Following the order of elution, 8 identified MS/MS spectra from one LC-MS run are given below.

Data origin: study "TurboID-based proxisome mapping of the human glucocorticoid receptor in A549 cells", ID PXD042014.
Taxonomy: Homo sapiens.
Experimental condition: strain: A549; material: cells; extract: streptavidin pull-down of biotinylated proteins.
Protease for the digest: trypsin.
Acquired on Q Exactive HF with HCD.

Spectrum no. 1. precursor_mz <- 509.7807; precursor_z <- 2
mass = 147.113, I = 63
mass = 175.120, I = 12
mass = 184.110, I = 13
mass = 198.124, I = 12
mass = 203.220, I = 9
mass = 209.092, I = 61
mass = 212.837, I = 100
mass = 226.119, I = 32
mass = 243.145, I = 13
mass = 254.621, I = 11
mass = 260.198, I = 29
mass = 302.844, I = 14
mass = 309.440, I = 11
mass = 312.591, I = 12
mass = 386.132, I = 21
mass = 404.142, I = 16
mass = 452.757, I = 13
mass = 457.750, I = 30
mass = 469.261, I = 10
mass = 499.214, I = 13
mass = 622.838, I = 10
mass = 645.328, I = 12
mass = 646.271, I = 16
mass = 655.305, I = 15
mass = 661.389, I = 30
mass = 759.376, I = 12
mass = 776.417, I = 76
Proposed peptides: {"NKDSNSIIK": 0.99}
Formula: C42H75N13O16; Calculated mass: 1017.5455 Da; Error: +1.3 ppm; Organism: Homo sapiens
Annotated peaks: 147.11 y1 | 260.20 y2 | 661.39 y6 | 776.42 y7 | 452.76 y8^2+ | 243.15 b2 | 646.27 b6 | 759.38 b7 | 226.12 b2-17 | 404.14 int. DSNS

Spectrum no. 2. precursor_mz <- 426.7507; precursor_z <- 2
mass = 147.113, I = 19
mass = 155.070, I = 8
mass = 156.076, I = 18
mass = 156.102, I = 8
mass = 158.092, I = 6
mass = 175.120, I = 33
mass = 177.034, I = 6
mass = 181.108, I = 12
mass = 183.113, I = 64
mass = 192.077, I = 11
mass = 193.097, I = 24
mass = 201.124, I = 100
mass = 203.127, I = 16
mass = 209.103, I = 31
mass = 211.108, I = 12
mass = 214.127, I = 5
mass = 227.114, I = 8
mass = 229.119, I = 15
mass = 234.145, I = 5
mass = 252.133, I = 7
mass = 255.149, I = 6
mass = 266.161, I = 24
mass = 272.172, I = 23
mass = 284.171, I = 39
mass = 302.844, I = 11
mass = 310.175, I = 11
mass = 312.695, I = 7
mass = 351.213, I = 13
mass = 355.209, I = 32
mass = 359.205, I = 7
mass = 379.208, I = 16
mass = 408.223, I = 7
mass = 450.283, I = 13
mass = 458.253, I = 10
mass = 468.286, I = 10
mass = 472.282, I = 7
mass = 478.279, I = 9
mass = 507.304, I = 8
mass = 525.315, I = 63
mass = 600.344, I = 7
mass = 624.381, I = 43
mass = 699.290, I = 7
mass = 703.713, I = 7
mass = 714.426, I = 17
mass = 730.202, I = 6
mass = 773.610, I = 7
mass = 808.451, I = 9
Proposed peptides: {"EVVGIAHK": 0.99}
Formula: C38H65N11O11; Calculated mass: 851.4865 Da; Error: +0.4 ppm; Organism: Homo sapiens
Annotated peaks: 147.11 y1 | 284.17 y2 | 355.21 y3 | 525.32 y5 | 624.38 y6 | 312.70 y6^2+ | 229.12 b2 | 266.16 y2-18 | 450.28 y4-18 | 211.11 b2-18 | 310.18 b3-18 | 201.12 a2 | 181.11 int. AH-28 | 209.10 int. AH | 379.21 int. GIAH

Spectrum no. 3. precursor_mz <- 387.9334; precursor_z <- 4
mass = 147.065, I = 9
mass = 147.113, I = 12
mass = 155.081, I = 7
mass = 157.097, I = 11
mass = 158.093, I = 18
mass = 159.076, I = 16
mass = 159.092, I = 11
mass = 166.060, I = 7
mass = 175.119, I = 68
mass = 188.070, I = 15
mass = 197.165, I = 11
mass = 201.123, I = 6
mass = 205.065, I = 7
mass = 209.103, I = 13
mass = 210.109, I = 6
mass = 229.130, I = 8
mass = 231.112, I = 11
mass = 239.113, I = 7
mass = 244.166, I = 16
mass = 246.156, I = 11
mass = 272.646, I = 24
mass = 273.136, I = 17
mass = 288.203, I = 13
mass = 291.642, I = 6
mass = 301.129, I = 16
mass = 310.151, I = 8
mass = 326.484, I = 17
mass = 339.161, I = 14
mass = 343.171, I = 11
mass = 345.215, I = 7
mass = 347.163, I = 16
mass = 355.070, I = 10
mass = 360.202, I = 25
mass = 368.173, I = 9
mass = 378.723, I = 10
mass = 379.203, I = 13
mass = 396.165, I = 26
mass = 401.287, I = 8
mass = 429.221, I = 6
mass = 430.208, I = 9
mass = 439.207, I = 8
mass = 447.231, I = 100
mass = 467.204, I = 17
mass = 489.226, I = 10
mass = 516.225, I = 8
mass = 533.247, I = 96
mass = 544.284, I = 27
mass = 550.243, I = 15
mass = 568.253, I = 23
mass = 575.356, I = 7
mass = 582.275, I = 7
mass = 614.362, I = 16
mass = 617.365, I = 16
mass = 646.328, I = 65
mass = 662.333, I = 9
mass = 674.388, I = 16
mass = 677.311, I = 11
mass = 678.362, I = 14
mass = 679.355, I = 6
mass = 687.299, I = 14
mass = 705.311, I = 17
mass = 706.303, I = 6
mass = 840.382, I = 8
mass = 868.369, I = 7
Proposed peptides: {"[-17.0265]-QFHATHYHPSNAR": 0.99}
Formula: C69H93N23O19; Calculated mass: 1547.7018 Da; Error: +1.7 ppm; Organism: Homo sapiens
Annotated peaks: 175.12 y1 | 246.16 y2 | 360.20 y3 | 447.23 y4 | 544.28 y5 | 272.65 y5^2+ | 396.17 b3 | 467.20 b4 | 568.25 b5 | 705.31 b6 | 868.37 b7 | 158.09 y1-17 | 229.13 y2-17 | 343.17 y3-17 | 429.22 y4-18 | 430.21 y4-17 | 533.25 y9-17^2+ | 550.24 b5-18 | 687.30 b6-18 | 231.11 a2 | 439.21 a4 | 677.31 a6 | 840.38 a7 | 209.10 int. HA | 239.11 int. TH | 273.14 int. HY-28 | 301.13 int. HY | 310.15 int. HAT

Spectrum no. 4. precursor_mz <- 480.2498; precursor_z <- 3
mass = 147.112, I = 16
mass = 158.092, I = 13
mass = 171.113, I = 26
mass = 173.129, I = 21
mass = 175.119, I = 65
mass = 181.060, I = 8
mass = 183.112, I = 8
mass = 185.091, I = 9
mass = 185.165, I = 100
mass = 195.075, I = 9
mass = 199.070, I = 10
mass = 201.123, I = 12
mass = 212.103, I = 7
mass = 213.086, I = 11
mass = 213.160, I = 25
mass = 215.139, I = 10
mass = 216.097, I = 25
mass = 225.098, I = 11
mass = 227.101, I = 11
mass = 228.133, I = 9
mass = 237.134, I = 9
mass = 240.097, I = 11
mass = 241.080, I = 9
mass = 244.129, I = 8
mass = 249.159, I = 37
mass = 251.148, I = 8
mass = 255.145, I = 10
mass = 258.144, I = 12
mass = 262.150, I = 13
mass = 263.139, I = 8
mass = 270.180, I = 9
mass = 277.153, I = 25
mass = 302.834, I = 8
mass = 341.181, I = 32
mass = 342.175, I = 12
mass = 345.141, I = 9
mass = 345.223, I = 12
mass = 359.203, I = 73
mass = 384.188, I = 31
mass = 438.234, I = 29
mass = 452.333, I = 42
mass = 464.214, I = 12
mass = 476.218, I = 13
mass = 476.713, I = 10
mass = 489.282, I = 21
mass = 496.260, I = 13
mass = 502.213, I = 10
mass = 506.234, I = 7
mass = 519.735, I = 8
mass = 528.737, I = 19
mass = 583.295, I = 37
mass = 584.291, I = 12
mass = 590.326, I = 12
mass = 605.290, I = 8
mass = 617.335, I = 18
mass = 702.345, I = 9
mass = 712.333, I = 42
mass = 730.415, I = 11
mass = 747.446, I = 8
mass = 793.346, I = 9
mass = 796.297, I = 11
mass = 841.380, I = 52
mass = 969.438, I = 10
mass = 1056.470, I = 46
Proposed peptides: {"VIGISQEESHPSR": 0.99}
Formula: C60H99N19O22; Calculated mass: 1437.7212 Da; Error: +4.4 ppm; Organism: Homo sapiens
Annotated peaks: 175.12 y1 | 262.15 y2 | 359.20 y3 | 496.26 y4 | 583.30 y5 | 712.33 y6 | 841.38 y7 | 969.44 y8 | 1056.47 y9 | 528.74 y9^2+ | 213.16 b2 | 270.18 b3 | 158.09 y1-17 | 342.18 y3-17 | 476.22 y8-18^2+ | 476.71 y8-17^2+ | 519.74 y9-18^2+ | 185.17 a2 | 171.11 int. IG | 173.13 int. IS-28 | 183.11 int. IS-18 | 185.09 int. PS | 201.12 int. IS | 216.10 int. SQ | 225.10 int. SH | 258.14 int. GIS | 345.14 int. SQE

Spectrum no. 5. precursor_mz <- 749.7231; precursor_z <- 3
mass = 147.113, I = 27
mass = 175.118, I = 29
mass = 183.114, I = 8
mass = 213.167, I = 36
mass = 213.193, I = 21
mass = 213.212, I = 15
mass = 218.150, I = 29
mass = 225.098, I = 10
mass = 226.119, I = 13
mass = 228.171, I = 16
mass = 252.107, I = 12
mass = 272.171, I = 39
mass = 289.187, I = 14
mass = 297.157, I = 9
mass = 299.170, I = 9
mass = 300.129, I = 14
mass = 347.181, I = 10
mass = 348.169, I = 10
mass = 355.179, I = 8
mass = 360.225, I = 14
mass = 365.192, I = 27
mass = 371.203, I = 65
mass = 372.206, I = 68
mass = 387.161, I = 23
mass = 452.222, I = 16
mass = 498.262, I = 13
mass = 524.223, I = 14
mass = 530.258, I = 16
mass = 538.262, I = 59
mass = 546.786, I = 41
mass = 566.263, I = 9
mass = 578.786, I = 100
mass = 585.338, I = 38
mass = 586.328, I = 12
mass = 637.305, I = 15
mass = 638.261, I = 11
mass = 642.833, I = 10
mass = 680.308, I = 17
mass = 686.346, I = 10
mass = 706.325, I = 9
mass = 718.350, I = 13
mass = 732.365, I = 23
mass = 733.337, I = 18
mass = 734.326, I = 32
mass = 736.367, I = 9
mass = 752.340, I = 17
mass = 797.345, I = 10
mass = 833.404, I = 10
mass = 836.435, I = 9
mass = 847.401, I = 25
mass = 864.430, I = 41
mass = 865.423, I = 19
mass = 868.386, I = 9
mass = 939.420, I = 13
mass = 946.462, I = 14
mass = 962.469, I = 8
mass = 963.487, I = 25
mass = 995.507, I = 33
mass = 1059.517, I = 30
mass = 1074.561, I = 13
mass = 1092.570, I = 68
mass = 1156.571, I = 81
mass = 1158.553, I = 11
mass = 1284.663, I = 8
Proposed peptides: {"INHSNNAIVKPPEM[+15.9949]TPQAAAK": 0.99}
Formula: C96H159N29O31S; Calculated mass: 2246.1478 Da; Error: -0.1 ppm; Organism: Homo sapiens
Annotated peaks: 147.11 y1 | 218.15 y2 | 289.19 y3 | 360.23 y4 | 585.34 y6 | 833.40 y8 | 962.47 y9 | 1059.52 y10 | 530.26 y10^2+ | 1156.57 y11 | 578.79 y11^2+ | 1284.66 y12 | 642.83 y12^2+ | 365.19 b3 | 452.22 b4 | 566.26 b5 | 680.31 b6 | 864.43 b8 | 963.49 b9 | 498.26 y10-64^2+ | 1092.57 y11-64 | 546.79 y11-64^2+ | 347.18 b3-18 | 348.17 b3-17 | 733.34 b7-18 | 734.33 b7-17 | 847.40 b8-17 | 946.46 b9-17 | 1074.56 b10-17 | 836.44 a8 | 225.10 int. HS | 226.12 int. PQ | 228.17 int. VK | 252.11 int. NH | 297.16 int. PQA | 299.17 int. NAI | 300.13 int. NNA | 387.16 int. SNNA

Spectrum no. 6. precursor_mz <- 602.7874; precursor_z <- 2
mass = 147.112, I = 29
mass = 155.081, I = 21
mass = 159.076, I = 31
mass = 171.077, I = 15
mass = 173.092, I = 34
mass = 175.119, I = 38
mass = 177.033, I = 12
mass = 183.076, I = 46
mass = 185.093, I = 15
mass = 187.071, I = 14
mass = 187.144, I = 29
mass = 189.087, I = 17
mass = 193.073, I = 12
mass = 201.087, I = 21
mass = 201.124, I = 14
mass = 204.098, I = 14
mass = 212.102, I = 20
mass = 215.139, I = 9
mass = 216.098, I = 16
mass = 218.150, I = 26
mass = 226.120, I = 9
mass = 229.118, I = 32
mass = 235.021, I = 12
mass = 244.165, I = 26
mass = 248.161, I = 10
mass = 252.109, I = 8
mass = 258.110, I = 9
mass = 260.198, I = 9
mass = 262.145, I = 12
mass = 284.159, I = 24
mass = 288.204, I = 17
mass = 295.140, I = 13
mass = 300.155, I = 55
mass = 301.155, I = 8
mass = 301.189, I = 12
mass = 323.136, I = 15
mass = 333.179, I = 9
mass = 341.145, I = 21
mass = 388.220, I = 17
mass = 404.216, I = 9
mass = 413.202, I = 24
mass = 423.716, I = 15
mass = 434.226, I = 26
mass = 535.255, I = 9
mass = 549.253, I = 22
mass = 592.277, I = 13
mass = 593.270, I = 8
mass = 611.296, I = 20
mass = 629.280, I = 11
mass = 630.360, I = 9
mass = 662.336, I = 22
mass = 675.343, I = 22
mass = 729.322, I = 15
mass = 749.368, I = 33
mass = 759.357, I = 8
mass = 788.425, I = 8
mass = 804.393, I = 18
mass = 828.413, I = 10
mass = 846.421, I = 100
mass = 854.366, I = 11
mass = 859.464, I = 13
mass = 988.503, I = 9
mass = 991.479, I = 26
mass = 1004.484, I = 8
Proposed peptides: {"EAGTPSLDSEAK": 0.99}
Formula: C49H81N13O22; Calculated mass: 1203.5619 Da; Error: -1.4 ppm; Organism: Homo sapiens
Annotated peaks: 147.11 y1 | 218.15 y2 | 434.23 y4 | 549.25 y5 | 662.34 y6 | 749.37 y7 | 846.42 y8 | 423.72 y8^2+ | 1004.48 y10 | 201.09 b2 | 258.11 b3 | 201.12 y2-17 | 828.41 y8-18 | 183.08 b2-18 | 341.15 b4-18 | 173.09 a2 | 413.20 int. PSLD | 629.28 int. PSLDSE

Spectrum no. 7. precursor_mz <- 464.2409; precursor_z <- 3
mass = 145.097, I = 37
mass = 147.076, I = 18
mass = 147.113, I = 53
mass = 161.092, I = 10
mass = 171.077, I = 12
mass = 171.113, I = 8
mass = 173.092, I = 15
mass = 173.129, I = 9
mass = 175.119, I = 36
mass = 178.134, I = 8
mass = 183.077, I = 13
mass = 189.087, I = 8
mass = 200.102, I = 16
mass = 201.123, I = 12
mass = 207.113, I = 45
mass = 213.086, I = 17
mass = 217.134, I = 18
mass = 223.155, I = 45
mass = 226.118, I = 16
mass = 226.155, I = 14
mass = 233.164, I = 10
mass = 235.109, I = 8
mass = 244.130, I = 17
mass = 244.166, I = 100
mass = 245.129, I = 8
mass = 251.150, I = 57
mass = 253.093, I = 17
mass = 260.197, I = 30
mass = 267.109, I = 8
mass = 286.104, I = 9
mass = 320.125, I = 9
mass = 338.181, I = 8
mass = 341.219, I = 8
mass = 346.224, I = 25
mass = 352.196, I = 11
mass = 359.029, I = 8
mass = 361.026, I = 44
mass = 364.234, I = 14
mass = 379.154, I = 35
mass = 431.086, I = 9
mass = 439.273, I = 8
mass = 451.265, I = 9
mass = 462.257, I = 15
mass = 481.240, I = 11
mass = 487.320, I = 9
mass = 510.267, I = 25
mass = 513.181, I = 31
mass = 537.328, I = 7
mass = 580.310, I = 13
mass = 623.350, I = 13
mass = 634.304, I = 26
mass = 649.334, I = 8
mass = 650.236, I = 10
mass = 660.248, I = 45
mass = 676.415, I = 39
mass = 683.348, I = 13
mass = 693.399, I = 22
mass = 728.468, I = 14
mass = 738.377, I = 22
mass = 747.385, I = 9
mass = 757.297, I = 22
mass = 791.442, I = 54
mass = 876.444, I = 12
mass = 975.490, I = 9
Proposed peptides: {"TADKVELGDSDLK": 0.99}
Formula: C58H99N15O24; Calculated mass: 1389.6987 Da; Error: +1.5 ppm; Organism: Homo sapiens
Annotated peaks: 147.11 y1 | 260.20 y2 | 462.26 y4 | 634.30 y6 | 747.39 y7 | 975.49 y9 | 173.09 b2 | 145.10 a2

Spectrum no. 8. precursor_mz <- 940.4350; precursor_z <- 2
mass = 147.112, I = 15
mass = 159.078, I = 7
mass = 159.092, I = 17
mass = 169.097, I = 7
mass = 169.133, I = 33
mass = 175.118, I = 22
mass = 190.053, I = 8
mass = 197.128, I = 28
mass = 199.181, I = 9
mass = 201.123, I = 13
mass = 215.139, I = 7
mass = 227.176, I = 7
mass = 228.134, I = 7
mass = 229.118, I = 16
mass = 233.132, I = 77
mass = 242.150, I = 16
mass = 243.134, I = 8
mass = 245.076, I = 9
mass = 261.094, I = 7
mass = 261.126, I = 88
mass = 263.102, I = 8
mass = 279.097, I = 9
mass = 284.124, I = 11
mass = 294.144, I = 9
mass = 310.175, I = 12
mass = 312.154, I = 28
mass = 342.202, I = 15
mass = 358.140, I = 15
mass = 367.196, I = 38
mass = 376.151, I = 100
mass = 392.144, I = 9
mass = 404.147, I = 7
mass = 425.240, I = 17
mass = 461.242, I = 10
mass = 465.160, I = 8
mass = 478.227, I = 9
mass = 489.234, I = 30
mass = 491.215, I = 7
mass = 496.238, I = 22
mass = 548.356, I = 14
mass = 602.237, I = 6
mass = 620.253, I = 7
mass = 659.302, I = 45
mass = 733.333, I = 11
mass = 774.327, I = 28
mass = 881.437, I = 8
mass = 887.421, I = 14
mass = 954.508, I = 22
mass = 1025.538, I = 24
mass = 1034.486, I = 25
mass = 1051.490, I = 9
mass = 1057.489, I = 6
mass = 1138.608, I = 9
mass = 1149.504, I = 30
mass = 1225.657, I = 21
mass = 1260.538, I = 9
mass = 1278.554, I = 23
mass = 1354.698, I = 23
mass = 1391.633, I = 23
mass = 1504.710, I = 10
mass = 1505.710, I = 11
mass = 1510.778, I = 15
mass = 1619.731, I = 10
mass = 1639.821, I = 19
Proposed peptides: {"M[+15.9949]LDLLEDFLDYEGYK": 0.99}
Formula: C86H126N16O29S; Calculated mass: 1878.8597 Da; Error: -2.3 ppm; Organism: Homo sapiens
Annotated peaks: 147.11 y1 | 310.18 y2 | 367.20 y3 | 496.24 y4 | 659.30 y5 | 774.33 y6 | 887.42 y7 | 1034.49 y8 | 1149.50 y9 | 1278.55 y10 | 1391.63 y11 | 1504.71 y12 | 1619.73 y13 | 261.13 b2 | 376.15 b3 | 489.23 b4 | 478.23 y4-18 | 1260.54 y10-18 | 197.13 b2-64 | 312.15 b3-64 | 358.14 b3-18 | 425.24 b4-64 | 233.13 a2 | 461.24 a4 | 199.18 int. LL-28 | 201.12 int. LD-28 | 215.14 int. LE-28 | 227.18 int. LL | 229.12 int. LD | 243.13 int. LE | 245.08 int. ED | 263.10 int. DF | 279.10 int. DY | 342.20 int. LDL | 392.14 int. EDF | 465.16 int. DYEG | 491.22 int. DFLD | 1505.71 y12 isotope
Likely interfering peptide: IQEGVESLAGYADIFLR (2+), giving 175.12 y1 | 242.15 b2 | 548.36 y4 | 954.51 y8 | 1025.54 y9 | 1225.66 y11 | 1354.70 y12 | 1510.78 y14 | 1639.82 y15